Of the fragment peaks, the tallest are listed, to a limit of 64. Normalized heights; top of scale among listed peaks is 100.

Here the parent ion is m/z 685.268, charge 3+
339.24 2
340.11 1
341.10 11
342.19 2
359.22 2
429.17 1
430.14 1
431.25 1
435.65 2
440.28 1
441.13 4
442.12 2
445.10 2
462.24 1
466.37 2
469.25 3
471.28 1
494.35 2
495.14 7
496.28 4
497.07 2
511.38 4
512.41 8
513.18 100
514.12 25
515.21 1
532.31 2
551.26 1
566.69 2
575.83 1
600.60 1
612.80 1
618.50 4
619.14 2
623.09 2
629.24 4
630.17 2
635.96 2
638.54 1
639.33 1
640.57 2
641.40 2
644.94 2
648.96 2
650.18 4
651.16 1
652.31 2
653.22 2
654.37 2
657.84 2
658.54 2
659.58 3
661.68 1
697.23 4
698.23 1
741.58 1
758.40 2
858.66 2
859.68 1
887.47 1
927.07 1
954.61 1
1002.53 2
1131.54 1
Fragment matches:
m/z 466.37: y3
m/z 618.50: y13+++
m/z 629.24: y4
m/z 697.23: b5
m/z 698.23: b5 isotope
m/z 758.40: y5
m/z 1002.53: y7
Leading candidate: SNHY[+79.9663]DPEEDEEYYRK
P(correct): 0.90
Chemical formula: C85H117N22O36P
Cleavages seen: 6 of 14
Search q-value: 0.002
Protein's organism: Homo sapiens
Residues the ladder does not order: S1-N2, H3-D5, P6-E8, D9-E10, Y13-K15

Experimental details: The sample comes from Homo sapiens. Sample conditions: strain: HEK293 SHP2 knockout; material: cells; genotype: SHP2 C459S/D425A substrate-trapping mutant; treatment: EGF; extract: SHP2 substrate-trap immunoprecipitation, PolyMAC phosphopeptide enrichment. Enzymatic digestion was performed using trypsin. Data were collected with CID fragmentation on LTQ Orbitrap Velos. The fragment scans are low resolution (about ±0.5 m/z).